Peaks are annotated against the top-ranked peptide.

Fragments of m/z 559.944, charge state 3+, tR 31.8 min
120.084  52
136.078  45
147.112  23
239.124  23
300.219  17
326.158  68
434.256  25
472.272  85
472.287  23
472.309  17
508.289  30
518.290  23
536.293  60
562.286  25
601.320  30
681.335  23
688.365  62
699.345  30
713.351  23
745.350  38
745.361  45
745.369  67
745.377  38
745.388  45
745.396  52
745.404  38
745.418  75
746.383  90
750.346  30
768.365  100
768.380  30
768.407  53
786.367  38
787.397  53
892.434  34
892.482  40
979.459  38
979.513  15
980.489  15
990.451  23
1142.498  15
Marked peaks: 147.112 y1 +K, 472.272 y4 +PVE, 601.320 y5 +E, 688.365 y6 +S, 745.369 y7 +G, 892.434 y8 +F, 979.459 y9 +S, 1142.498 y10 +Y, 326.158 b3 +THS, 536.293 b5 +PL, 699.345 b6 +Y, 786.367 b7 +S, 990.451 b9 +FG, 518.290 b5-H2O, 681.335 b6-H2O, 768.365 b7-H2O, 508.289 a5, 136.078 immonium Y
Call: THSPLYSFGSEPVEK
P(correct): 0.99
Formula: C76H112N18O25; Calculated monoisotopic mass: 1676.8046 Da; Bonds covered: 9 of 14

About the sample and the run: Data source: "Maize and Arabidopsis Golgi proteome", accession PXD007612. The study's record names Arabidopsis thaliana and Zea mays. The enzyme used for digestion was trypsin. Instrument | TripleTOF 5600.